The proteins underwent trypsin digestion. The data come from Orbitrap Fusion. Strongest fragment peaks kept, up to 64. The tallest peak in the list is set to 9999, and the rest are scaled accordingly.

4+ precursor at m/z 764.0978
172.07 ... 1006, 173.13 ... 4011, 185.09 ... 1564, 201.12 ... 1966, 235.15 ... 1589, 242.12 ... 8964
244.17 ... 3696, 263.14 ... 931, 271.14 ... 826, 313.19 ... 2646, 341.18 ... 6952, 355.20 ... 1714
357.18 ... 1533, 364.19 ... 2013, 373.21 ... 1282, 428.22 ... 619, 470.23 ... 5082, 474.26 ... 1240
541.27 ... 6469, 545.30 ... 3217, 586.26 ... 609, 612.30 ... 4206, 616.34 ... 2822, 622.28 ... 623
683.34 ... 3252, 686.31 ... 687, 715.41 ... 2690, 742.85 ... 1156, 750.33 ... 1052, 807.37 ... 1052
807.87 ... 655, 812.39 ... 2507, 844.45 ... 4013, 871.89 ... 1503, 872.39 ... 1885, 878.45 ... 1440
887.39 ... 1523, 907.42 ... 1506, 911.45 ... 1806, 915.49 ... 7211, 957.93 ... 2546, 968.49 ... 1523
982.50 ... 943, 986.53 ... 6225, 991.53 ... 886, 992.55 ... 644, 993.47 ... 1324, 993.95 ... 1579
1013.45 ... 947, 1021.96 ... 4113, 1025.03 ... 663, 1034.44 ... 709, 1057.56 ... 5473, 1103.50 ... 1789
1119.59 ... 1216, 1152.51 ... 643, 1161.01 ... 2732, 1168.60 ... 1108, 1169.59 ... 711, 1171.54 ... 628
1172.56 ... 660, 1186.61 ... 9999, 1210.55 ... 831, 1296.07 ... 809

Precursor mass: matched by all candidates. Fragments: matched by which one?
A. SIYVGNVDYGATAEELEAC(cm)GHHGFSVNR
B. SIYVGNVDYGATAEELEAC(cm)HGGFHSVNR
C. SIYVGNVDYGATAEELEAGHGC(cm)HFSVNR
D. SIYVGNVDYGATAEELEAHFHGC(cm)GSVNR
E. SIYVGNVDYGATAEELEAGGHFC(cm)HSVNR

Final answer: D, SIYVGNVDYGATAEELEAHFHGC(cm)GSVNR. b and y ions matched to peaks: 14 for A, 14 for B, 14 for C, 16 for D and 14 for E.

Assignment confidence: 99%
Identified fragments: 1021.96 y19++; 173.13 a2; 1161.01 y21++; 957.93 y17++; 364.19 b3; 201.12 b2; 872.39 y15++ M+1; 1103.50 y20++; 887.39 y8; 907.42 y16++; 871.89 y15++; 993.47 b9-H2O; 742.85 y13++; 807.37 y14++; 750.33 y7; 1013.45 y19-NH3++; 1210.55 y22++; 271.14 internal-VGN; 1296.07 y24++; 1034.44 y9; 686.31 y12++; 1172.56 b22-NH3++; 1152.51 y21-NH3++; 586.26 y10++